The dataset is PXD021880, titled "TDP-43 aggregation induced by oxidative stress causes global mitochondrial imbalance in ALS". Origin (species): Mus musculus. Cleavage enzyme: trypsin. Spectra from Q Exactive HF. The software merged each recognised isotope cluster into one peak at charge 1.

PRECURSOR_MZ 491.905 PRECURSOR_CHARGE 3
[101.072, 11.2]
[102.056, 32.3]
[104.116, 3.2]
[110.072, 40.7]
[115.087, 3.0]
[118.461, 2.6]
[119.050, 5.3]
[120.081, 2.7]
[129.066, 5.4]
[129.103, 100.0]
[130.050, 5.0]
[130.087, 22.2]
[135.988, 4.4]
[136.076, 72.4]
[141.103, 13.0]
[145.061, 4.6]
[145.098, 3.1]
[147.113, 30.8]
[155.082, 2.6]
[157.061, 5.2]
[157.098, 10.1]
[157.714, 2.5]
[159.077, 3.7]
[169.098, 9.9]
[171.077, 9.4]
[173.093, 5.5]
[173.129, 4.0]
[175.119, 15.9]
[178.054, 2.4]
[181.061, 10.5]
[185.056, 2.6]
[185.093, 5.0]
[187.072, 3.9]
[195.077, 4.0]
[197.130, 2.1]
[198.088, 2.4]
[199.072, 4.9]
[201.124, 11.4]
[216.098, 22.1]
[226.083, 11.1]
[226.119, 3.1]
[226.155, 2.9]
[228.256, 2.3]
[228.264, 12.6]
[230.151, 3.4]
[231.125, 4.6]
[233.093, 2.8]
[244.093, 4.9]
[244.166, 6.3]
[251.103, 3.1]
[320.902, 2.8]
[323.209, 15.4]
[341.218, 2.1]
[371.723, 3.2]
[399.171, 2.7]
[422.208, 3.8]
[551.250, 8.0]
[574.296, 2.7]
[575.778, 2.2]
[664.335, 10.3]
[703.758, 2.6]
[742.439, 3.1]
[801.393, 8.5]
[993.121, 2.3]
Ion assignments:
102.056  Imm-E
110.072  Imm-H
129.103  y1-H2O
130.087  y1-NH3
147.113  y1
216.098  a2
226.083  b2-H2O
230.151  y2-H2O
244.093  b2
422.208  y3
551.250  y4
664.335  y5
801.393  y6
Candidates, best first:
1. NEEATKHLEC[Propionamide]TK (75%)
Measured neutral mass: 1472.693 Da